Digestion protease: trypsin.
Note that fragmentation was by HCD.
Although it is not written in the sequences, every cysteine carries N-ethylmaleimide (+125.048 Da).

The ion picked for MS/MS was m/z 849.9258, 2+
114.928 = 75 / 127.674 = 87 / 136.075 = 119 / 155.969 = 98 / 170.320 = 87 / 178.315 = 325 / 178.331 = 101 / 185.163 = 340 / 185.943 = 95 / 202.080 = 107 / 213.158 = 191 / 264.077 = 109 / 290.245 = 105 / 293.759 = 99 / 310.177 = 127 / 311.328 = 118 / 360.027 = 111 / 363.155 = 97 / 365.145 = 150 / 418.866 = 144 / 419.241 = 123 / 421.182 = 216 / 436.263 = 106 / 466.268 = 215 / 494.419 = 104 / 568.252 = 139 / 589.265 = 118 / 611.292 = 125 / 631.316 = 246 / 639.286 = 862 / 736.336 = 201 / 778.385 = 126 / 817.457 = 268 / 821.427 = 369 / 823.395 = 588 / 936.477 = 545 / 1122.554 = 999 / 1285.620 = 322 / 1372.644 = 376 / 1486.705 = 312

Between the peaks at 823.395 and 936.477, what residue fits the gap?
The gap comes to 113.082. The residue that fits is leucine or isoleucine (L/I), residue mass 113.084.

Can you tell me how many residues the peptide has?
The peptide has 14 residues.

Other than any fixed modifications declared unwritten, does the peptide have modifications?
No, there is none to report.

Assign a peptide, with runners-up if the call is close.
VLNSYWINQDGVYK
ID confidence: confident

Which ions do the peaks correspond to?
[(136.075, "imm(Y)"), (185.163, "a2"), (213.158, "b2"), (310.177, "y2"), (365.145, "internal NSY"), (466.268, "y4"), (823.395, "y7"), (936.477, "y8"), (1122.554, "y9"), (1285.620, "y10"), (1372.644, "y11"), (1486.705, "y12")]

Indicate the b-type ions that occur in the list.
b2.

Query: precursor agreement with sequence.
We calculate m/z 849.9279, so the error is -2.5 ppm.

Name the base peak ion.
m/z 1122.554 corresponds to y9, i.e. the last 9 residues (WINQDGVYK), charge 1+.